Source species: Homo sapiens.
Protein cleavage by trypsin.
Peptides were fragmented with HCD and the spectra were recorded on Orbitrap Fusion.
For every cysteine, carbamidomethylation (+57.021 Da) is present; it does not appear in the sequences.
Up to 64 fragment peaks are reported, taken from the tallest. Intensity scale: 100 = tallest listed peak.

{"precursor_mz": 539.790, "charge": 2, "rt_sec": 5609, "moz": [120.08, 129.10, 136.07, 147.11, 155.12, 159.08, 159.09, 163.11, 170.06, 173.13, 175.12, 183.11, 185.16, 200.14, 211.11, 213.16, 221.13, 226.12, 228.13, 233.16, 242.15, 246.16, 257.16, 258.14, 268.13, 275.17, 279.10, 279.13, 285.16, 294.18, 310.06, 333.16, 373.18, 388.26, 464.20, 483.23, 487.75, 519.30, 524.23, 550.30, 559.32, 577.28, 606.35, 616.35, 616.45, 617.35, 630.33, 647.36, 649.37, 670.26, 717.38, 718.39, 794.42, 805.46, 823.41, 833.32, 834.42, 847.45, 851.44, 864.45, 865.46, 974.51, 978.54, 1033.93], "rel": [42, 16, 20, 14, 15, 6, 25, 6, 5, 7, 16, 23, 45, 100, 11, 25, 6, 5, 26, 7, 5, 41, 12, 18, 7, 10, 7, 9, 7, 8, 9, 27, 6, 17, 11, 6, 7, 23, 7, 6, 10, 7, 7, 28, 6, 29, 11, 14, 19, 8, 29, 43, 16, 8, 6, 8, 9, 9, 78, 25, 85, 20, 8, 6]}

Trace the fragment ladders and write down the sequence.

The precursor, m/z 539.790 with charge state 2+, has neutral mass 1077.565 Da.

The y series is read from the C-terminus and starts from water plus a proton (19.018):
y1 147.11: +128.09 = K
y2 275.17: +128.06 = Q
y3 388.26: +113.09 = L/I
y4 519.30: +131.04 = M
y5 647.36: +128.06 = Q
y6 794.42: +147.06 = F
y7 851.44: +57.02 = G
Subtracting the last y ion from MH+: 227.13 = a gap consistent with A + R, or L/I + N, or Q + V

Start at 1.007 (a proton) and follow the b series from the N-terminus:
b2 228.13: +227.12 = a gap consistent with A + R, or L/I + N, or Q + V
b3 285.16: +57.03 = G

Putting the steps together: [227.12]GFQMLQK. This is not a full sequence. Each L may be isoleucine.

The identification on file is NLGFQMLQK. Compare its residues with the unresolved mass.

NL weighs 227.127, for the gap of 227.12.
Total: 1077.564 Da calculated, 1077.565 Da from the precursor.

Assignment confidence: near certain
Annotation:
  120.08 imm F
  129.10 y1-H2O
  147.11 y1
  200.14 a2
  211.11 b2-NH3
  228.13 b2
  257.16 a3
  258.14 y2-NH3
  268.13 b3-NH3
  275.17 y2
  285.16 b3
  333.16 internal-GFQ
  388.26 y3
  464.20 internal-GFQM
  519.30 y4
  630.33 y5-NH3
  647.36 y5
  794.42 y6
  834.42 y7-NH3
  851.44 y7